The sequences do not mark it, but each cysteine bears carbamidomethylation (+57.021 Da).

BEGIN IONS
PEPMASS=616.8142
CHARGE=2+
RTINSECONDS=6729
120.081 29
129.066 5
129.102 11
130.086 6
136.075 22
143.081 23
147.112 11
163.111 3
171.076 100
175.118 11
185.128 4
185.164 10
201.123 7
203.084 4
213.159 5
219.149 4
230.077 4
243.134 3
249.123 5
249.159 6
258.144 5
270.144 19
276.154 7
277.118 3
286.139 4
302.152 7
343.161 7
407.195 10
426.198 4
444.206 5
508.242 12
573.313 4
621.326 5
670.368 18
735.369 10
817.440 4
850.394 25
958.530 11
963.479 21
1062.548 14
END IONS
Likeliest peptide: (+42.01)-QVLDNLTMEK
Certainty: 90%
Other candidates: none close
Mods: acetylation on the N-terminus
Error: +1.6 ppm
Bond coverage: 9 of 9
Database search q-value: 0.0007
From protein: Keratin, type I cytoskeletal 9 (KRT9, P35527)
Position in protein: 262-271
Taxon: Homo sapiens
Residues the ladder does not order: none
Annotated peaks: 147.112 is y1 +K, 276.154 is y2 +E, 407.195 is y3 +M, 508.242 is y4 +T, 621.326 is y5 +L, 735.369 is y6 +N, 850.394 is y7 +D, 963.479 is y8 +L, 1062.548 is y9 +V, 171.076 is b1 +(+42.01)-Q, 270.144 is b2 +V, 129.102 is y1-H2O, 130.086 is y1-NH3, 258.144 is y2-H2O, 143.081 is a1, 185.164 is int(VL-CO), 213.159 is int(VL), 230.077 is int(DN), 343.161 is int(LDN), 444.206 is int(DNLT)

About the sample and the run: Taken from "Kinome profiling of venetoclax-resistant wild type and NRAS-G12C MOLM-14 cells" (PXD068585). Source species: Homo sapiens. Recorded for this sample: strain: MOLM-14; material: cells; genotype: NRAS G12C; extract: multiplexed kinase inhibitor bead enrichment. Protease used: trypsin. Instrument = Q Exactive HF; fragmentation = HCD.